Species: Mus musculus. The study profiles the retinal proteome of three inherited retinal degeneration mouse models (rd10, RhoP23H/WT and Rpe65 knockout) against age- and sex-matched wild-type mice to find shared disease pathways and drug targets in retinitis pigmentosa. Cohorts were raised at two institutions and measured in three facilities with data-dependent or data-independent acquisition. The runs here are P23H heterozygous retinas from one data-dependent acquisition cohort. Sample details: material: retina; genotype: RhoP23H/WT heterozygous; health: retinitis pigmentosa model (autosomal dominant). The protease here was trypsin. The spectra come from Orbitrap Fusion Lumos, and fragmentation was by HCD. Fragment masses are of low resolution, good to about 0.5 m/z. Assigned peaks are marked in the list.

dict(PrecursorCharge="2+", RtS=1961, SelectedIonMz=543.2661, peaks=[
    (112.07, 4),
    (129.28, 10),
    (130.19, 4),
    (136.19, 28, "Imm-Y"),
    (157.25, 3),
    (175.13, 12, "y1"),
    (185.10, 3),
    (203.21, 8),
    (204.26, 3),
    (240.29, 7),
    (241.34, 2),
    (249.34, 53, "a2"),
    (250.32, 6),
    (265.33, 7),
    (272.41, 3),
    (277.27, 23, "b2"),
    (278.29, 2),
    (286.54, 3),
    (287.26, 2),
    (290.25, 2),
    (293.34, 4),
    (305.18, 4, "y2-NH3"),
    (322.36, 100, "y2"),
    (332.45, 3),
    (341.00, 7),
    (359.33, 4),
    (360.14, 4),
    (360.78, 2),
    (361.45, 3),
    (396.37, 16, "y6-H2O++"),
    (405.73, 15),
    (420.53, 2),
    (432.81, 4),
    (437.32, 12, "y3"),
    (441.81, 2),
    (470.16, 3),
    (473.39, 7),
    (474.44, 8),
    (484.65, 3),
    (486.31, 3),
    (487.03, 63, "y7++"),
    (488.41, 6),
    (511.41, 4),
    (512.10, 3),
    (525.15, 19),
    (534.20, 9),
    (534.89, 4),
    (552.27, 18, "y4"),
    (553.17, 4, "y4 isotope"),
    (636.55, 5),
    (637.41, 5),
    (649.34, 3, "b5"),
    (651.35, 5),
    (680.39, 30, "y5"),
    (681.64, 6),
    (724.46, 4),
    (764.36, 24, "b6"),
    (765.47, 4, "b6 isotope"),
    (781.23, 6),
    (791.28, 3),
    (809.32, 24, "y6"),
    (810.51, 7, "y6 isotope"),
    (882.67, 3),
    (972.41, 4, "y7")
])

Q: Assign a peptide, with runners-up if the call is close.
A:
* IYEKDDFR (prob. 0.99)

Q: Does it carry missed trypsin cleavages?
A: Missed sites: 1, after K4.

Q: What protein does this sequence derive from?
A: Gamma-crystallin B (Crygb, P04344), residues 93 to 100.